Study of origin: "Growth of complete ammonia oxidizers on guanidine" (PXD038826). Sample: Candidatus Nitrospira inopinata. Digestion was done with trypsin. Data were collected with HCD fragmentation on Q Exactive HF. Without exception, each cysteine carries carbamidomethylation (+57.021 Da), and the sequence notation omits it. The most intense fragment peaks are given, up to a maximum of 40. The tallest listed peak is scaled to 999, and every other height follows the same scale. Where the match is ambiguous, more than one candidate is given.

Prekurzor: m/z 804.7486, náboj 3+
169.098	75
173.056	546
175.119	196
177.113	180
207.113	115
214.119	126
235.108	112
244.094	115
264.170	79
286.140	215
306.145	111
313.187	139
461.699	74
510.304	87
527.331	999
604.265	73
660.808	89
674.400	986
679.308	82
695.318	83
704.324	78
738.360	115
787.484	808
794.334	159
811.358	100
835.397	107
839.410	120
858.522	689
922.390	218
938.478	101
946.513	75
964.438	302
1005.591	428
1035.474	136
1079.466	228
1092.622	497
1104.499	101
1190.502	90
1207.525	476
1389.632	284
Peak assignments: 169.10 is internal-PA, 173.06 is b(1), 175.12 is y(1), 207.11 is internal-SF-CO, 235.11 is internal-SF, 244.09 is internal-DQ, 264.17 is y(5)^2+, 286.14 is b(2), 306.15 is internal-SFA, 510.30 is y(5)-NH3, 527.33 is y(5), 604.27 is b(10)^2+, 660.81 is b(11)^2+, 674.40 is y(6), 679.31 is internal-PDHSLE, 695.32 is b(12)-H2O^2+, 704.32 is b(12)^2+, 787.48 is y(7), 835.40 is b(7), 858.52 is y(8), 964.44 is b(8), 1005.59 is y(9), 1079.47 is b(9), 1092.62 is y(10), 1190.50 is b(10)-NH3, 1207.53 is b(10), 1389.63 is b(12)-H2O
Best candidate: (carb)-ELPDHSLEDQLSFALFPAIAR
How sure: 65%